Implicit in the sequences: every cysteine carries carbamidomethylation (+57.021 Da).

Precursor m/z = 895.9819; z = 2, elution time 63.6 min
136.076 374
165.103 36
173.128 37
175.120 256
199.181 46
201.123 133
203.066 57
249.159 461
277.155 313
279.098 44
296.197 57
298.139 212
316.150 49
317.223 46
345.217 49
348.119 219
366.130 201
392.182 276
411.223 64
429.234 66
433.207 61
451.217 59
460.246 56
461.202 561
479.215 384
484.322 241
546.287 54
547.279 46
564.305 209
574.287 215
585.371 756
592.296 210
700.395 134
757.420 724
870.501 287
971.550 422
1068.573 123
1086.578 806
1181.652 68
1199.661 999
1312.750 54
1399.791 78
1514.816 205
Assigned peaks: 175.12 y1 | 484.32 y4 | 585.37 y5 | 700.40 y6 | 757.42 y7 | 870.50 y8 | 971.55 y9 | 1086.58 y10 | 1199.66 y11 | 1312.75 y12 | 1399.79 y13 | 1514.82 y14 | 277.16 b2 | 392.18 b3 | 479.22 b4 | 592.30 b5 | 1068.57 y10-H2O | 1181.65 y11-H2O | 461.20 b4-H2O | 574.29 b5-H2O | 249.16 a2 | 451.22 a4 | 564.31 a5 | 173.13 internal-SI-CO | 201.12 internal-SI | 203.07 internal-DS | 279.10 internal-YD | 298.14 internal-DSI-H2O | 316.15 internal-DSI | 348.12 internal-YDS-H2O | 366.13 internal-YDS | 429.23 internal-DSII | 136.08 imm Y
Peptide: IYDSIIDTIGDTPLVR [0.99]
Modifications: none | Theoretical neutral mass: 1789.9462 Da | Precursor error: +1.7 ppm | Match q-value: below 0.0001 | Protein: cysteine synthase (CCNA_03740, A0A0H3CE62) | Protein positions: 21-36 | Taxon: Caulobacter vibrioides | Order not fixed by the main ion series: I1-Y2, P13-V15

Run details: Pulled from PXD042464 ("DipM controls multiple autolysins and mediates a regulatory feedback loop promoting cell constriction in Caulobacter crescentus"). Sample organism: Caulobacter vibrioides. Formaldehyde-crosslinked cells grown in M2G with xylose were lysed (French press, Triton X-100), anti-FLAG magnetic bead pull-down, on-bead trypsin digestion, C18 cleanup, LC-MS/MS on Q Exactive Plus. Conditions of this sample: strain: NA1000 derivative; material: cells; extract: anti-FLAG co-immunoprecipitation after formaldehyde crosslinking. Proteins were digested with trypsin. MS instrument: Q Exactive Plus | fragmentation: HCD.